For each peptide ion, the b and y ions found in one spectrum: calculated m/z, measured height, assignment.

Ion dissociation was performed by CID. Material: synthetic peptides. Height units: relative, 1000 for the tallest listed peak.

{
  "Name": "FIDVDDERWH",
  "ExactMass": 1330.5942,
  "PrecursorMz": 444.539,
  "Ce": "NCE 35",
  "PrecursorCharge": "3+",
  "mz": [156.077, 159.090, 249.632, 261.160, 314.154, 342.156, 371.667, 376.187, 429.180, 475.255, 478.715, 495.730, 498.257, 536.228, 588.770, 590.282, 592.770, 627.300, 705.309, 742.327, 834.352, 857.354, 990.453],
  "intensity": [72, 2, 8, 109, 121, 9, 59, 32, 126, 13, 78, 10, 15, 1000, 55, 11, 137, 28, 28, 6, 1, 18, 1],
  "ann": ["y1", "imm W", "y3++", "b2", "y4++", "y2", "y5++", "b3", "y6++", "b4", "y7++", "b8++", "y3", "y8++", "b9++", "b5", "y9++", "y4", "b6", "y5", "b7", "y6", "b8"]
}

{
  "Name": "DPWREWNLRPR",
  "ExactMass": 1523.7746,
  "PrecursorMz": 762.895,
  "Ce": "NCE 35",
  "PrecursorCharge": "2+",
  "mz": [272.172, 328.204, 399.166, 421.243, 428.273, 541.357, 549.262, 555.267, 563.815, 627.312, 655.400, 656.855, 675.839, 705.381, 841.479, 870.389, 970.522, 984.432, 1097.516, 1253.617, 1350.670],
  "intensity": [5, 1, 3, 1, 3, 6, 1, 3, 6, 88, 4, 43, 39, 1000, 7, 1, 7, 2, 2, 5, 1],
  "ann": ["y2", "y5++", "b3", "y6++", "y3", "y4", "b8++", "b4", "y8++", "b9++", "y5", "y9++", "b10++", "y10++", "y6", "b6", "y7", "b7", "b8", "b9", "b10"]
}

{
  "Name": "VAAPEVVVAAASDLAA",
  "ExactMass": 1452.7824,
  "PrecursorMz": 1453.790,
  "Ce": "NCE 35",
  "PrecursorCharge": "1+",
  "mz": [468.245, 547.272, 567.314, 666.382, 765.451, 788.415, 836.488, 887.483, 907.525, 978.562, 986.552, 1065.594, 1115.594, 1180.621, 1212.647, 1283.684, 1293.705, 1354.721, 1364.742],
  "intensity": [4, 1, 23, 61, 41, 10, 60, 1, 68, 29, 3, 9, 3, 35, 30, 23, 768, 7, 1000],
  "ann": ["b5", "y6", "b6", "b7", "b8", "y9", "b9", "y10", "b10", "b11", "y11", "b12", "y12", "b13", "y13", "y14", "b14", "y15", "b15"]
}

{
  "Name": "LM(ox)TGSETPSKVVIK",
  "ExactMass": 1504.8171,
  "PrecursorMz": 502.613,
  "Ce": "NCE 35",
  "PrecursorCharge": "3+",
  "mz": [147.113, 180.136, 260.197, 261.127, 293.718, 337.234, 359.265, 362.174, 385.760, 419.196, 436.284, 458.334, 500.806, 544.322, 572.832, 574.287, 623.356, 623.821, 635.271, 673.461, 680.363, 696.874, 736.318, 770.513, 833.371, 871.561, 1000.604, 1048.498, 1087.636, 1144.657, 1147.566, 1246.635],
  "intensity": [6, 159, 7, 82, 3, 4, 6, 29, 78, 10, 301, 20, 1, 15, 176, 17, 1000, 1000, 37, 11, 20, 146, 11, 39, 1, 5, 1, 1, 1, 1, 1, 1],
  "ann": ["y1", "y3++", "y2", "b2", "y5++", "y6++", "y3", "b3", "y7++", "b4", "y8++", "y4", "y9++", "y10++", "y11++", "b11++", "y12++", "b12++", "b6", "y6", "b13++", "y13++", "b7", "y7", "b8", "y8", "y9", "b10", "y10", "y11", "b11", "b12"]
}

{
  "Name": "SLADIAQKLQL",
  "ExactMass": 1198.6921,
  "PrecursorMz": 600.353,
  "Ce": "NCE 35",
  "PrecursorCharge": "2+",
  "mz": [201.123, 260.160, 272.160, 315.203, 350.721, 373.245, 387.187, 407.263, 414.235, 470.777, 500.271, 500.295, 501.340, 534.806, 571.309, 629.398, 699.367, 700.435, 813.519, 827.462, 928.546, 940.546, 999.583, 1068.605],
  "intensity": [17, 83, 18, 1, 1, 15, 30, 2, 108, 319, 130, 130, 77, 1000, 47, 64, 64, 149, 26, 109, 27, 332, 19, 20],
  "ann": ["b2", "y2", "b3", "y5++", "y6++", "y3", "b4", "y7++", "b8++", "b9++", "b5", "y9++", "y4", "b10++", "b6", "y5", "b7", "y6", "y7", "b8", "y8", "b9", "y9", "b10"]
}

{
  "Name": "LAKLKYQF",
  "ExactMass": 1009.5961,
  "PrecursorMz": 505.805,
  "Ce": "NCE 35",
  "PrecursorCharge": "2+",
  "mz": [166.086, 185.128, 293.155, 294.145, 313.223, 349.697, 359.237, 413.745, 423.266, 426.307, 449.263, 457.208, 554.402, 585.303, 698.387, 717.466, 826.482, 845.524, 897.519],
  "intensity": [58, 67, 20, 35, 76, 5, 16, 1000, 101, 222, 391, 84, 77, 210, 525, 67, 254, 78, 64],
  "ann": ["y1", "b2", "y4++", "y2", "b3", "y5++", "b6++", "y6++", "b7++", "b4", "y7++", "y3", "b5", "y4", "y5", "b6", "y6", "b7", "y7"]
}

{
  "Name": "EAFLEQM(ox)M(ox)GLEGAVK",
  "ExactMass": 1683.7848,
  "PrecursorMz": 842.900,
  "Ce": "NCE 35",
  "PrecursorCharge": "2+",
  "mz": [246.181, 317.218, 337.198, 348.155, 374.240, 461.239, 484.233, 503.282, 548.262, 590.282, 612.784, 616.366, 669.326, 673.388, 718.341, 742.860, 778.378, 820.423, 865.376, 967.459, 1012.411, 1069.433, 1095.517, 1182.517, 1224.560, 1311.560, 1337.644, 1368.581, 1439.618, 1484.712, 1538.687],
  "intensity": [65, 82, 26, 121, 483, 104, 71, 364, 118, 229, 419, 108, 778, 411, 117, 1000, 480, 709, 242, 636, 191, 37, 996, 251, 884, 415, 146, 38, 173, 34, 389],
  "ann": ["y2", "y3", "y7++", "b3", "y4", "b4", "y9++", "y5", "y10++", "b5", "y11++", "y6", "y12++", "y7", "b6", "y13++", "y14++", "y8", "b7", "y9", "b8", "b9", "y10", "b10", "y11", "b11", "y12", "b12", "b13", "y13", "b14"]
}

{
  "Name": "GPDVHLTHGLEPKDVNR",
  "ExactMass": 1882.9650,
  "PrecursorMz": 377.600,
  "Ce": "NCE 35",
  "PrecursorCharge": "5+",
  "mz": [145.085, 155.081, 175.119, 194.619, 211.122, 243.473, 252.132, 253.622, 270.108, 286.480, 286.487, 289.162, 305.487, 310.164, 316.180, 324.182, 343.182, 343.189, 364.706, 369.177, 386.196, 388.230, 388.876, 422.558, 429.217, 429.227, 457.728, 460.253, 461.246, 485.769, 503.257, 505.939, 506.236, 514.270, 514.280, 538.962, 570.625, 577.304, 578.791, 582.810, 609.655, 619.320, 627.317, 631.352, 633.333, 689.875, 691.365, 720.367, 728.405, 748.878, 758.405, 798.412, 857.426, 857.448, 970.532, 1156.575],
  "intensity": [4, 93, 38, 18, 18, 21, 33, 62, 210, 70, 70, 88, 45, 20, 32, 43, 108, 108, 1000, 101, 295, 96, 81, 42, 273, 273, 842, 272, 67, 63, 231, 258, 258, 307, 307, 28, 10, 21, 87, 31, 3, 2, 20, 13, 19, 6, 2, 3, 8, 1, 1, 2, 1, 1, 1, 1],
  "ann": ["y2++", "b2", "y1", "y3++", "y5+++", "y6+++", "y4++", "b5++", "b3", "b8+++", "y7+++", "y2", "b9+++", "b6++", "y5++", "y8+++", "b10+++", "y9+++", "y6++", "b4", "b11+++", "y3", "y10+++", "y11+++", "b8++", "y7++", "b9++", "y12+++", "b13+++", "y8++", "y4", "y13+++", "b5", "b10++", "y9++", "y14+++", "b16+++", "y15+++", "b11++", "y10++", "y16+++", "b6", "b12++", "y5", "y11++", "y12++", "b13++", "b7", "y6", "b14++", "y13++", "b15++", "b8", "y7", "y8", "b11"]
}

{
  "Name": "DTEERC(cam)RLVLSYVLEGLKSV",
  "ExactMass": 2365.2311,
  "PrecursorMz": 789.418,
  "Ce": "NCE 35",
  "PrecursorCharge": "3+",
  "mz": [252.163, 316.138, 333.213, 346.124, 373.226, 396.153, 422.761, 446.297, 474.204, 475.167, 503.319, 504.292, 580.280, 631.268, 632.361, 636.822, 680.338, 710.427, 761.870, 791.299, 811.404, 844.514, 867.946, 868.492, 932.467, 946.543, 947.400, 960.978, 1007.577, 1011.064, 1017.520, 1060.484, 1075.586, 1081.567, 1094.609, 1125.083, 1126.109, 1159.552, 1207.693, 1272.636, 1306.762, 1359.669, 1419.846, 1621.800],
  "intensity": [2, 3, 26, 2, 1, 1, 2, 4, 14, 3, 18, 7, 14, 29, 21, 13, 38, 11, 67, 1, 91, 21, 115, 115, 258, 30, 22, 351, 10, 11, 1000, 5, 10, 229, 8, 16, 18, 1, 3, 2, 4, 2, 2, 1],
  "ann": ["y5++", "b5++", "y3", "b3", "y7++", "b6++", "y8++", "y4", "b7++", "b4", "y5", "y9++", "b9++", "b5", "y6", "b10++", "b11++", "y13++", "b12++", "b6", "b13++", "y8", "b14++", "y15++", "b15++", "y16++", "b7", "b16++", "y9", "y17++", "b17++", "b8", "y18++", "b18++", "y10", "b19++", "y19++", "b9", "y11", "b10", "y12", "b11", "y13", "b13"]
}

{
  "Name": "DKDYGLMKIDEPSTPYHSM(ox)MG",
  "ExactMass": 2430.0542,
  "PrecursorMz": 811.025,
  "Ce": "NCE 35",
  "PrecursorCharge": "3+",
  "mz": [244.129, 290.124, 354.115, 359.156, 371.138, 412.186, 419.665, 441.147, 470.189, 476.234, 513.705, 522.219, 532.776, 562.231, 578.206, 579.241, 590.289, 654.811, 684.266, 692.325, 703.337, 740.808, 741.269, 797.377, 804.855, 823.365, 838.322, 870.375, 926.918, 927.435, 939.370, 951.460, 955.428, 995.964, 1026.402, 1036.960, 1039.480, 1064.544, 1094.473, 1112.998, 1123.455, 1158.521, 1178.518, 1179.571, 1252.497, 1308.614, 1367.524, 1405.667, 1480.608, 1492.699, 1593.746, 1608.703, 1853.863],
  "intensity": [43, 9, 40, 182, 14, 17, 35, 77, 34, 37, 25, 155, 98, 424, 150, 96, 428, 257, 52, 236, 151, 117, 128, 228, 16, 245, 757, 222, 163, 163, 223, 198, 495, 378, 175, 797, 111, 102, 1000, 237, 734, 3, 21, 161, 151, 356, 87, 4, 28, 4, 13, 5, 1],
  "ann": ["b2", "b5++", "y3", "b3", "y6++", "b7++", "y7++", "y4", "y8++", "b8++", "y9++", "b4", "b9++", "y10++", "y5", "b5", "b10++", "b11++", "y12++", "b6", "b12++", "y13++", "y6", "b14++", "y14++", "b7", "y7", "y15++", "y16++", "b16++", "y8", "b8", "y17++", "b17++", "y9", "y18++", "b18++", "b9", "y19++", "b19++", "y10", "y20++", "b20++", "b10", "y11", "b11", "y12", "b12", "y13", "b13", "b14", "y14", "b16"]
}

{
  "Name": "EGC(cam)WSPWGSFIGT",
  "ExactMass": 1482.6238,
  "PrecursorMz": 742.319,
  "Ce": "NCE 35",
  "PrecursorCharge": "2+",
  "mz": [290.171, 347.102, 437.239, 524.271, 533.181, 581.293, 620.213, 717.266, 767.372, 864.425, 903.345, 951.457, 960.367, 1047.399, 1137.536, 1194.467, 1297.567, 1307.551, 1354.589, 1364.573],
  "intensity": [39, 107, 81, 37, 373, 189, 628, 52, 36, 1000, 290, 758, 72, 183, 34, 242, 7, 390, 34, 32],
  "ann": ["y3", "b3", "y4", "y5", "b4", "y6", "b5", "b6", "y7", "y8", "b7", "y9", "b8", "b9", "y10", "b10", "y11", "b11", "y12", "b12"]
}

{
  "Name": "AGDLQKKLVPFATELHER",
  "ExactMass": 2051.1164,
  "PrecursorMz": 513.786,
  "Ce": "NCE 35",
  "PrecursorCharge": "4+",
  "mz": [175.119, 185.440, 221.114, 244.093, 247.813, 262.136, 277.656, 304.162, 307.169, 342.177, 350.882, 357.177, 367.189, 371.216, 392.701, 400.212, 423.584, 427.758, 428.220, 437.907, 441.220, 457.266, 477.293, 480.605, 485.235, 500.280, 501.754, 523.303, 525.819, 537.975, 550.280, 554.305, 565.990, 583.661, 599.814, 603.684, 613.330, 626.676, 634.872, 656.356, 683.347, 685.396, 720.404, 741.425, 749.917, 784.395, 784.451, 806.459, 848.481, 854.509, 855.432, 905.023, 939.510, 953.578, 991.047, 1002.500, 1050.631, 1099.553],
  "intensity": [16, 12, 48, 43, 1, 1, 92, 53, 2, 12, 2, 26, 591, 22, 38, 30, 7, 59, 119, 3, 162, 10, 547, 35, 37, 7, 90, 12, 12, 1, 1000, 99, 1, 24, 153, 115, 21, 33, 74, 57, 56, 43, 14, 77, 213, 71, 71, 26, 1, 19, 109, 1, 1, 109, 1, 18, 1, 9],
  "ann": ["y1", "y4+++", "y3++", "b3", "b7+++", "y6+++", "y4++", "y2", "b6++", "y5++", "b10+++", "b4", "y9+++", "b7++", "y6++", "y10+++", "b12+++", "b8++", "y7++", "y11+++", "y3", "b13+++", "b9++", "y12+++", "b5", "b14+++", "y8++", "y13+++", "b10++", "b15+++", "y9++", "y4", "y14+++", "b16+++", "y10++", "y15+++", "b6", "b17+++", "b12++", "y11++", "y5", "b13++", "y12++", "b7", "b14++", "y6", "y13++", "b15++", "y14++", "b8", "y7", "y15++", "b17++", "b9", "y17++", "y8", "b10", "y9"]
}